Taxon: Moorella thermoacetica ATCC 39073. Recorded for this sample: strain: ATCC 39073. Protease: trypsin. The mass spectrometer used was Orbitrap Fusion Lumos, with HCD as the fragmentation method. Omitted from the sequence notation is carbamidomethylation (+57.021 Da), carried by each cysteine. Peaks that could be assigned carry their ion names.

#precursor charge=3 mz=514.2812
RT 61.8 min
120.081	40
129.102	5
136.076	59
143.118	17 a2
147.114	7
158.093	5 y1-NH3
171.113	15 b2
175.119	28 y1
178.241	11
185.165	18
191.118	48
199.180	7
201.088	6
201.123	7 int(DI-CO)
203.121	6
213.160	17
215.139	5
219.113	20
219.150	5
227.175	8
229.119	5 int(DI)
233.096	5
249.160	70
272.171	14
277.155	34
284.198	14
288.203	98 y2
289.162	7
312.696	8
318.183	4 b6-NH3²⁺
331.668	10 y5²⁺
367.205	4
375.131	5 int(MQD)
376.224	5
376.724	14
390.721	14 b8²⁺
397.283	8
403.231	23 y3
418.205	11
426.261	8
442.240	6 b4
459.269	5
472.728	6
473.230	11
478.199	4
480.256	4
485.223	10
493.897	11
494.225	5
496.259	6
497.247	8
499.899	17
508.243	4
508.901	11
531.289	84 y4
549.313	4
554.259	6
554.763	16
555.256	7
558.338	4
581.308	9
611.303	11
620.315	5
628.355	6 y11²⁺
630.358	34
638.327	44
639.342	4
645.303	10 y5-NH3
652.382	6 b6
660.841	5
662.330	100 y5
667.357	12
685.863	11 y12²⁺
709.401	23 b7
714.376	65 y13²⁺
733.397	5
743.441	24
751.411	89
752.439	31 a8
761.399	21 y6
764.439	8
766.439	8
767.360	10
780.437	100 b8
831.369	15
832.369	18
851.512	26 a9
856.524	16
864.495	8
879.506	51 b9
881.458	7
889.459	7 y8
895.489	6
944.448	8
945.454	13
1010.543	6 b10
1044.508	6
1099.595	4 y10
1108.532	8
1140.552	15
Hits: {"LGDRPLGAVMQDIR": "99%"}
Modifications: none | Theoretical neutral mass: 1539.8191 Da | Error: +1.7 ppm | Matched intensity: 44% | Cleavages seen: 12 of 13 | Order taken from the database: P5-L6